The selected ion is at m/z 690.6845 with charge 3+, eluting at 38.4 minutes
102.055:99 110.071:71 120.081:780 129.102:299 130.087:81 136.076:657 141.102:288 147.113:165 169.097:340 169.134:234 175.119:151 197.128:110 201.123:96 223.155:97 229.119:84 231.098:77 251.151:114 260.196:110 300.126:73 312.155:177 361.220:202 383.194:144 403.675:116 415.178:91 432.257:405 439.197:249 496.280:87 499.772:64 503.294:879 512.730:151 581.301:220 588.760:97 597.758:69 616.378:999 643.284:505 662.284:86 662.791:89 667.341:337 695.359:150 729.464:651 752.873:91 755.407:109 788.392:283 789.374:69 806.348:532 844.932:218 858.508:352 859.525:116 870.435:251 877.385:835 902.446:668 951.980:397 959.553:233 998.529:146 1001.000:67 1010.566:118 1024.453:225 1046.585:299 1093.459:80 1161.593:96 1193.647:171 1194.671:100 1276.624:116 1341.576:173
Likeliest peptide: HIYDNYAFSTEILAASVR (prob. 0.99)
Modifications: none | Molecular formula: C94H140N24O29 | Calculated monoisotopic mass: 2069.0218 Da | Matched intensity: 60% | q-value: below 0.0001 | Organism: Cellulophaga lytica | Order not fixed by the main ion series: H1-I2, Y3-N5, S16-V17
Interpreted peaks:
imm E 102.055
imm H 110.071
imm F 120.081
imm Y 136.076
y1 175.119
a2 223.155
internal TE 231.098
b2 251.151
y3 361.220
b6²⁺ 403.675
y4 432.257
b7²⁺ 439.197
y5 503.294
b8²⁺ 512.730
y6 616.378
b5 643.284
b11-H2O²⁺ 662.284
b11-H2O²⁺ 13C 662.791
y7 729.464
b6 806.348
y8 858.508
b7 877.385
y9 959.553
b8 1024.453
y10 1046.585
y11 1193.647
b11 1341.576

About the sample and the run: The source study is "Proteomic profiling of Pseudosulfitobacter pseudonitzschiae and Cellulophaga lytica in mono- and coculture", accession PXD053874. The study covers Cellulophaga lytica and Pseudosulfitobacter pseudonitzschiae. Sample details: material: cells from agar colonies; medium: RMAR agar (1.2% agar). Digestion of the proteins employed trypsin. The fragmentation method was HCD, and the measurements were made on Orbitrap Exploris 480.